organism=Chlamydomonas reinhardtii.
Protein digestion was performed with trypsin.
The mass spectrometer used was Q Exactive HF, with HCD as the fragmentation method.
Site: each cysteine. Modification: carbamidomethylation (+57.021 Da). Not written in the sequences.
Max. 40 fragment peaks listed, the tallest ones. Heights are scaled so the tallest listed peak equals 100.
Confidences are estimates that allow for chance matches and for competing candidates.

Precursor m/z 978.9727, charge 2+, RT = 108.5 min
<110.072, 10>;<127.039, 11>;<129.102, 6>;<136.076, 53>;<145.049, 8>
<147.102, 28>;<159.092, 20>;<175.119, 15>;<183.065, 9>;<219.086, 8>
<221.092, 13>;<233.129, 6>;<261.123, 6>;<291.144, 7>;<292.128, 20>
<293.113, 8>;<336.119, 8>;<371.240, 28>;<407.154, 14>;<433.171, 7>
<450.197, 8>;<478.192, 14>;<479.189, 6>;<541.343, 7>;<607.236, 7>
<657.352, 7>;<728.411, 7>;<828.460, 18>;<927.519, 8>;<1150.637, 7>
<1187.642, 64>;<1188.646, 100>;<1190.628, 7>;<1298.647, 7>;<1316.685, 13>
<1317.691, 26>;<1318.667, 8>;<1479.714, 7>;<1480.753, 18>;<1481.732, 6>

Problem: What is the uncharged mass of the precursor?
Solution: Result 1955.931 Da; calc: (m/z − 1.00728) × 2.

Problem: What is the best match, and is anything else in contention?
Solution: ADYGAYEPYVTGEAVPVR (confidence 99%)

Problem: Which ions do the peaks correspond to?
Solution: 175.12: y1 | 371.24: y3 | 541.34: y5 | 828.46: y8 | 927.52: y9 | 1187.64: y11 | 1316.69: y12 | 407.15: b4 | 478.19: b5 | 450.20: a5 | 292.13: int. YGA | 336.12: int. DYG | 136.08: imm(Y)

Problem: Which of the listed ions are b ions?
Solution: b4 and b5.